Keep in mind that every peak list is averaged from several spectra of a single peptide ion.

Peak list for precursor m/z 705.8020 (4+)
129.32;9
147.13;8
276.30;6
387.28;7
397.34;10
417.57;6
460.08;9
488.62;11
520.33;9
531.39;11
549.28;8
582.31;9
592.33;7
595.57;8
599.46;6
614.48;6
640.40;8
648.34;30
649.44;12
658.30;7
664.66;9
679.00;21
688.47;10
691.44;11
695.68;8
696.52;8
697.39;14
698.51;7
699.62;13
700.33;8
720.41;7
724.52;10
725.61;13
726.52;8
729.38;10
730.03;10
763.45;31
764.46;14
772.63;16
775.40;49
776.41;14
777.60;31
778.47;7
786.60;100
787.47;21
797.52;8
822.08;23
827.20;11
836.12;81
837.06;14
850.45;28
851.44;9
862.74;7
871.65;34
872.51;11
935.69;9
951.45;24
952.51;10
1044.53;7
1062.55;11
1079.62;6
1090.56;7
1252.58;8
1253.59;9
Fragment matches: 147.13: y1 | 276.30: y2 | 520.33: y4 | 648.34: y6 | 763.45: y7 | 850.45: y8 | 951.45: y9 | 1079.62: y10 | 797.52: y15²⁺ | 775.40: b7 | 1090.56: b10 | 614.48: b11²⁺ | 679.00: b12²⁺ | 729.38: b13²⁺ | 786.60: b14²⁺ | 836.12: b15²⁺ | 871.65: b16²⁺ | 935.69: b17²⁺ | 387.28: y3-H2O | 720.41: b13-H2O²⁺ | 777.60: b14-H2O²⁺ | 1062.55: y10-NH3 or a10 | 649.44: y6 isotope | 764.46: y7 isotope | 776.41: b7 isotope | 851.44: y8 isotope | 952.51: y9 isotope
Candidate: DESTRADPMSHETNVAQTSDGADEEK (confidence 99%)
Molecular formula: C110H174N34O51S
Share of listed intensity explained: 61%

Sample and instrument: Species of origin: Zea mays. The fragmentation method was HCD. The fragment scans are low resolution (about ±0.5 m/z).